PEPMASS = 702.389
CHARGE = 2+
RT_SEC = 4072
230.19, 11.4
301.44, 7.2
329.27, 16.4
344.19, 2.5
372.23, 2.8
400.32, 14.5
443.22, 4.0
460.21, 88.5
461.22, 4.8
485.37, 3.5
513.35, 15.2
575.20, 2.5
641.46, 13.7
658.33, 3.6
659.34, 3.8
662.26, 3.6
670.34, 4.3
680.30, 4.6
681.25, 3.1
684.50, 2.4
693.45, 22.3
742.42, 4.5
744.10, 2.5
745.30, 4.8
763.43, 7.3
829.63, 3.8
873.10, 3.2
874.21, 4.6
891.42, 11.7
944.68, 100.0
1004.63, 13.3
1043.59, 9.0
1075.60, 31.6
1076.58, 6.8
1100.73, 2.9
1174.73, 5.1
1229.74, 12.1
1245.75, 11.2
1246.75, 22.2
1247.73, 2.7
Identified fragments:
460.21	y4
575.20	y5
662.26	y6
763.43	y7
891.42	y8
1004.63	y9
1075.60	y10
329.27	b1
400.32	b2
513.35	b3
641.46	b4
742.42	b5
829.63	b6
944.68	b7
1043.59	b8
1100.73	b9
1229.74	b10
344.19	y3-NH3
443.22	y4-NH3
745.30	y7-H2O
372.23	a2
485.37	a3
693.45	precursor-H2O^2
461.22	y4 13C
1076.58	y10 13C
Candidate sequences: {"(tmt)-VAIQTSDVGER": "very strong"}
Elemental formula: C56[13C]4H103N16[15N]O21
Calculated monoisotopic mass: 1402.7619 Da
Explained intensity: 81%
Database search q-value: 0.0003

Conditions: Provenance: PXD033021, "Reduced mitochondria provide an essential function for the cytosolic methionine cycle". The sample is from Paratrimastix pyriformis. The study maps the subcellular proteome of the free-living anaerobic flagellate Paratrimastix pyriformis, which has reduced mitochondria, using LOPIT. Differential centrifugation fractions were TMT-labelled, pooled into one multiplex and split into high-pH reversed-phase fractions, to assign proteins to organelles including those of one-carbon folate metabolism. Enzyme: trypsin. The measurements used Orbitrap Fusion as the mass spectrometer and CID for fragmentation. Fragment tolerance: 0.5 m/z.